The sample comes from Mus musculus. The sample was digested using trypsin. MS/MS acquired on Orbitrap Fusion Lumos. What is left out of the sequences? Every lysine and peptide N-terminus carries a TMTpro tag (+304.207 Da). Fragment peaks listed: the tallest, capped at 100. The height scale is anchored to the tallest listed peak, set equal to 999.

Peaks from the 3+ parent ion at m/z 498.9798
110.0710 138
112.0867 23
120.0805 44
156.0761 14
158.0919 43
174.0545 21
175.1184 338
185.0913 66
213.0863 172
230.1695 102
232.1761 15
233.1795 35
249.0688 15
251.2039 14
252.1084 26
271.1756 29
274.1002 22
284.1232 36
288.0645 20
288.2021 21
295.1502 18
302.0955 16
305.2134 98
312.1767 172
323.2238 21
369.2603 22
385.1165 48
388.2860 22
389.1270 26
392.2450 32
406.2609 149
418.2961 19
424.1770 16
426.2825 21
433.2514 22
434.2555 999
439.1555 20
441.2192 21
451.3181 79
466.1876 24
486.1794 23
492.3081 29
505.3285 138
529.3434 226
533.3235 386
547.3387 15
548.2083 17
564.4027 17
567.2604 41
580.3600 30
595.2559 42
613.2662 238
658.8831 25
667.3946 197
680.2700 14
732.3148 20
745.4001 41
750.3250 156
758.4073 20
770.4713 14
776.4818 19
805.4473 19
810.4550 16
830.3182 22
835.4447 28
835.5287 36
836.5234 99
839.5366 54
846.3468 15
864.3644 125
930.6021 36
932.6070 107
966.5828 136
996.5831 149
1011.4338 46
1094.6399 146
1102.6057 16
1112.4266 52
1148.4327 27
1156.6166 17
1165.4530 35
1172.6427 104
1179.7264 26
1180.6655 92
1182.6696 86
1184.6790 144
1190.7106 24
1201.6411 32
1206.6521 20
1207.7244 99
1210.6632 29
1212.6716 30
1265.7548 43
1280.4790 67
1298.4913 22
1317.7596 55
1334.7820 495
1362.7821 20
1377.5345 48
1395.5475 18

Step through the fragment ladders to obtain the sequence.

Precursor m/z = 498.9798, charge = 3+, neutral mass = 1493.918 Da.

From the C-terminus, the y series, with water plus one proton (19.018) as its origin:
y1 175.1184: +156.1006 = R
y2 288.2021: +113.0837 = L/I
y4 529.3434: +241.1413 = a gap that could be L/I + Q
y6 758.4073: +229.0639 = a gap that could be D + N
MH+ exceeds the last y ion by 736.52, corresponding to K(+304.21) with the terminal +304.21

Starting from a proton (1.007), the b series reads from the N-terminus:
b? 966.5828: +965.5755 = a stretch of undetermined residues
b? 1094.6399: +128.0571 = Q
b? 1207.7244: +113.0845 = L/I
From the final b ion to the full peptide (MH+, water subtracted): 269.19 = a gap that could be L/I + R

So far the sequence reads K(229.0639 Da)QLLR, with masses in place of the unread parts. L is written for L/I.

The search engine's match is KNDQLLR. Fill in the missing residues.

229.0639: ND, 229.070 by calculation
Its calculated mass is 1493.918 Da, and the precursor gives 1493.918.

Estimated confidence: near certain
Annotation: y1 = 175.1184, y4 = 529.3434, b4 = 1094.6399, b3 = 966.5828, b5 = 1207.7244, tag ion = 305.2134, y1-NH3 = 158.0919, y2-NH3 = 271.1756, a5 = 1179.7264, R-NH3 immonium = 112.0867, b1++ = 369.2603, b2++ = 426.2825, y2 = 288.2021, y6 = 758.4073